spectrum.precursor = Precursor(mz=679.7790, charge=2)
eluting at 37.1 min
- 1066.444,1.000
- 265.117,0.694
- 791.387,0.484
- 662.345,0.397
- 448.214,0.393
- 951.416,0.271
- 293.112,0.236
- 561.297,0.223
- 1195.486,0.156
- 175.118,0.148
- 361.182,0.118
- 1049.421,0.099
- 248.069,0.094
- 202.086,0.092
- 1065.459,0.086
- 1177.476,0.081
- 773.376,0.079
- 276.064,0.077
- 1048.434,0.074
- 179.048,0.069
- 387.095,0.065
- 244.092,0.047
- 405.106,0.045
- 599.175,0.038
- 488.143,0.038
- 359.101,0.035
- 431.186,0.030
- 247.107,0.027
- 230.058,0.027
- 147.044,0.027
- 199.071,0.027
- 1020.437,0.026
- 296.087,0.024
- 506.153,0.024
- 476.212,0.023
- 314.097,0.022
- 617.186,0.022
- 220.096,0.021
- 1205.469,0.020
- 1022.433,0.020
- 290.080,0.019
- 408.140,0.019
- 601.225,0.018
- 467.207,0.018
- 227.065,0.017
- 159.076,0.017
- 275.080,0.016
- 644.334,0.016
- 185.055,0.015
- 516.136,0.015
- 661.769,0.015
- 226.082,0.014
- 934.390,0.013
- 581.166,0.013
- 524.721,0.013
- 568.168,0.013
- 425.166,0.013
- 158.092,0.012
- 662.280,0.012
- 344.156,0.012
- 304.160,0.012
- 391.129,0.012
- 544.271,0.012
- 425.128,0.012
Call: YEN[Deamidated]C[Carbamidomethyl]ETISGER - confident
Calculated mass: 1357.5456 Da
Explained intensity: 86%
Backbone bonds with an ion: 10 of 10
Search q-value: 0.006
Protein match: Na+/K+ ATPase beta subunit (A4LAB0)
Precursor neutral mass: 1357.543 Da
Fragment annotation: 158.092 is y1-17 | 175.118 is y1 | 248.069 is internal N[Deamidated]C[Carbamidomethyl]-28 | 265.117 is a2 | 276.064 is internal N[Deamidated]C[Carbamidomethyl] | 290.080 is internal C[Carbamidomethyl]E | 293.112 is b2 | 304.160 is y2 | 344.156 is y3-17 | 361.182 is y3 | 387.095 is internal EN[Deamidated]C[Carbamidomethyl]-18 | 391.129 is internal C[Carbamidomethyl]ET | 405.106 is internal EN[Deamidated]C[Carbamidomethyl] | 408.140 is b3 | 431.186 is y4-17 | 448.214 is y4 | 467.207 is y8-18(2+) | 476.212 is y8(2+) | 506.153 is internal N[Deamidated]C[Carbamidomethyl]ET | 524.721 is y9-18(2+) | 544.271 is y5-17 | 561.297 is y5 | 568.168 is b4 | 644.334 is y6-18 | 662.345 is y6 | 773.376 is y7-18 | 791.387 is y7 | 934.390 is y8-17 | 951.416 is y8 | 1048.434 is y9-18 | 1049.421 is y9-17 | 1066.444 is y9 | 1177.476 is y10-18 | 1195.486 is y10

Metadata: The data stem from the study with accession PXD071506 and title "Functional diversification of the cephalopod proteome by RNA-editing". Species in the dataset: Homo sapiens and Doryteuthis pealeii. Digestion protease: trypsin. Fragmentation was carried out by HCD, with Orbitrap Exploris 480 as the instrument.